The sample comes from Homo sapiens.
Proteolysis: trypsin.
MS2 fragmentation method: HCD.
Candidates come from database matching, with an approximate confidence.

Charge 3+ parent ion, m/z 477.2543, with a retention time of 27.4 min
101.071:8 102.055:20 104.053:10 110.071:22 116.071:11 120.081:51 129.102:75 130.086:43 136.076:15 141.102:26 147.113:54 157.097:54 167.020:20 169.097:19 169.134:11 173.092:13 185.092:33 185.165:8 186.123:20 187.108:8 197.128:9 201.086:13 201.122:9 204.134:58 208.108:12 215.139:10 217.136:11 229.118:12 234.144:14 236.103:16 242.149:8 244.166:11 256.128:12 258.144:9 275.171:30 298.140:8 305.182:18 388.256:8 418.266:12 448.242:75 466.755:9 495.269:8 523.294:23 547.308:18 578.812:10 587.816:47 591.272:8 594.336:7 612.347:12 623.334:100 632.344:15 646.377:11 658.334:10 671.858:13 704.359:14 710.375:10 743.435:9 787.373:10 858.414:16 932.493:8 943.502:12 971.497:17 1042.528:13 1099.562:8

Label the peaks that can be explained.
101.071 immonium Q, 102.055 immonium E, 104.053 immonium M, 129.102 y1-H2O, 130.086 y1-NH3, 141.102 int(PA-CO), 147.113 y1, 157.097 a2, 169.097 int(PA), 173.092 int(AE-CO), 185.092 b2, 186.123 y2-H2O, 187.108 y2-NH3, 201.086 int(AE), 204.134 y2, 242.149 int(QI), 256.128 b3, 258.144 y3-NH3, 275.171 y3, 298.140 int(PAE), 388.256 y4, 448.242 y12+++, 466.755 y8++, 523.294 y9++, 578.812 y10-H2O++, 587.816 y10++, 623.334 y11++, 671.858 y12++, 932.493 y8

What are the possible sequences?
SPAEIERMQIAGK
How sure: 99%
Not ruled out: -